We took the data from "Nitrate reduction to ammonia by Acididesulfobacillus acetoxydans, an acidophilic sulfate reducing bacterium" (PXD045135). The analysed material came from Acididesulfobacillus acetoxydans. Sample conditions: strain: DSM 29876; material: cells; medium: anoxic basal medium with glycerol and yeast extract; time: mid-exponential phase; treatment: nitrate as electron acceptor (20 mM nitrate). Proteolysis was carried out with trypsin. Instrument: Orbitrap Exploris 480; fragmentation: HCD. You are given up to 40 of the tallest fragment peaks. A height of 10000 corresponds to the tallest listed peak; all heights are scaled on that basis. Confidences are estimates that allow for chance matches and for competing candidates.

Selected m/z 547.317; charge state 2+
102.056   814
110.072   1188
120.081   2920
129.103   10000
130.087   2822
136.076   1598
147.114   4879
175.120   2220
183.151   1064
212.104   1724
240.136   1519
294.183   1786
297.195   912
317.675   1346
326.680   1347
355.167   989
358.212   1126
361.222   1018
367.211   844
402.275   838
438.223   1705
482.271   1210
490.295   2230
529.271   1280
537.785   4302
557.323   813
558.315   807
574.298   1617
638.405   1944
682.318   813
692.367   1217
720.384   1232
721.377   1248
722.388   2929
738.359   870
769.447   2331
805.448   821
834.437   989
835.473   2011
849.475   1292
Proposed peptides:
* GGPLMHVIAAK (99%)
Elemental formula: C49H84N14O12S
Theoretical neutral mass: 1092.6114 Da
Matched intensity: 44%
Bonds covered: 7 of 10
Protein: Serine hydroxymethyltransferase (glyA, A0A8S0W6D0)
Protein positions: 260-270
Taxon: Acididesulfobacillus acetoxydans
Precursor neutral mass: 1092.619 Da
Termini: one end was not made by the enzyme
Residues whose order the peaks leave open: H6-V7
Peak assignments:
102.056   814 ?
110.072   1188 imm. H
120.081   2920 ?
129.103   10000 y1-H2O
130.087   2822 y1-NH3
136.076   1598 ?
147.114   4879 y1
175.120   2220 ?
183.151   1064 ?
212.104   1724 b3
240.136   1519 ?
294.183   1786 ?
297.195   912 ?
317.675   1346 ?
326.680   1347 ?
355.167   989 ?
358.212   1126 ?
361.222   1018 ?
367.211   844 ?
402.275   838 y4
438.223   1705 b5-H2O
482.271   1210 ?
490.295   2230 y9 2+
529.271   1280 ?
537.785   4302 ?
557.323   813 ?
558.315   807 ?
574.298   1617 ?
638.405   1944 y6
682.318   813 ?
692.367   1217 b7
720.384   1232 ?
721.377   1248 ?
722.388   2929 ?
738.359   870 ?
769.447   2331 y7
805.448   821 b8
834.437   989 ?
835.473   2011 ?
849.475   1292 ?